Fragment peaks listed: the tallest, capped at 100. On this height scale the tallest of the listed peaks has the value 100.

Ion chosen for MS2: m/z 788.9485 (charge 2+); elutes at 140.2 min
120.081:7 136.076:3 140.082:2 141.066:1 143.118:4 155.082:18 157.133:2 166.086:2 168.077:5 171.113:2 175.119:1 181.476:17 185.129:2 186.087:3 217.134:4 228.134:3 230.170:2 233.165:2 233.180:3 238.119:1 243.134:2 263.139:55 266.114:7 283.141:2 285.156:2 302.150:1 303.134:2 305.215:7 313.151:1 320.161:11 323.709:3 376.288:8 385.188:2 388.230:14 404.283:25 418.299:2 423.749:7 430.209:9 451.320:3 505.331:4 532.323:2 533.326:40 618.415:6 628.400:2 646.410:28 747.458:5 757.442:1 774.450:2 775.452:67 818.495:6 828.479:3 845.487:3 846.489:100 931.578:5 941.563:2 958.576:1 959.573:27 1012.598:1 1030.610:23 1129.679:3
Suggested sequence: [+304.2071]-VEIEAIAVQGPF
Certainty: secure
Could also be: -
Calculated mass: 1575.8833 Da; Matched intensity: 85%; Cleavages seen: 11 of 11; From protein: 2-iminobutanoate/2-iminopropanoate deaminase (Rida, P52760); Location: 121-132; Species: Mus musculus; Measured neutral mass: 1575.882 Da; Termini: one end was not made by the enzyme; Order taken from the database: none
Fragment assignments:
mz,ion
166.086,y1
263.139,y2
320.161,y3
404.283,b1
533.326,b2
646.410,b3
775.452,b4
846.489,b5
959.573,b6
1030.610,b7
1129.679,b8
302.150,y3-H2O
430.209,y4-H2O
628.400,b3-H2O
757.442,b4-H2O
828.479,b5-H2O
941.563,b6-H2O
1012.598,b7-H2O
376.288,a1
505.331,a2
618.415,a3
747.458,a4
818.495,a5
931.578,a6
143.118,AV-CO internal
155.082,GP internal
157.133,AI-CO internal
171.113,AV internal
185.129,AI internal
186.087,QG internal
228.134,VQ internal
243.134,EI internal
283.141,QGP internal
285.156,VQG internal
120.081,immonium F
305.215,intact tag

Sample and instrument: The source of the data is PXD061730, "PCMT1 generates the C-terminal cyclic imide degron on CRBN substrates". The study covers Homo sapiens and Mus musculus. Protein cleavage by trypsin. Acquired on Orbitrap Eclipse with HCD.